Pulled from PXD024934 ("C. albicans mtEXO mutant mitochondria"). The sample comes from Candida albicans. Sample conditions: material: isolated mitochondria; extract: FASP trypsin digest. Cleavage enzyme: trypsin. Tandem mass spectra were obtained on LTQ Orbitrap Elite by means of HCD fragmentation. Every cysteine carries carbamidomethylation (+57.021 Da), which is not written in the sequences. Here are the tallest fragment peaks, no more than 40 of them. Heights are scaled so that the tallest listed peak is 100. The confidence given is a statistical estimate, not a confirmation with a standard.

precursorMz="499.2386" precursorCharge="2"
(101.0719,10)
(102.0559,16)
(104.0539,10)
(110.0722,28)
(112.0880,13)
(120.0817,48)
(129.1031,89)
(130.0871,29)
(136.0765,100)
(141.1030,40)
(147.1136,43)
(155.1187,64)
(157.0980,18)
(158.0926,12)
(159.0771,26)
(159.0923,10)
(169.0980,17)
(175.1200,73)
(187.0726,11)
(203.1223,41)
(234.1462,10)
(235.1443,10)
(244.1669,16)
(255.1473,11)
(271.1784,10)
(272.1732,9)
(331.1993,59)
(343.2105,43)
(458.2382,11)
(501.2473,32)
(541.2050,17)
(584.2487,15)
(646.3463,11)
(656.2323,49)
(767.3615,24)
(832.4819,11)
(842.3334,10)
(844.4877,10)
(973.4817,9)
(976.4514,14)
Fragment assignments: y1 = 147.1136; y2 = 234.1462; y3 = 331.1993; y7 = 767.3615; y1-18 = 129.1031; y1-17 = 130.0871; a2 = 203.1223; imm. M = 104.0539; imm. Y = 136.0765
Top candidate: VMDASYPSK
Confidence: 0.98
Modified residues: none
Molecular formula: C43H68N10O15S
Monoisotopic mass: 996.4586 Da
Precursor mass error: +4.0 ppm
Bonds covered: 4 of 8
Measured neutral mass: 996.463 Da
Specificity: one end was not made by the enzyme
Residues whose order the peaks leave open: V1-M2, D3-Y6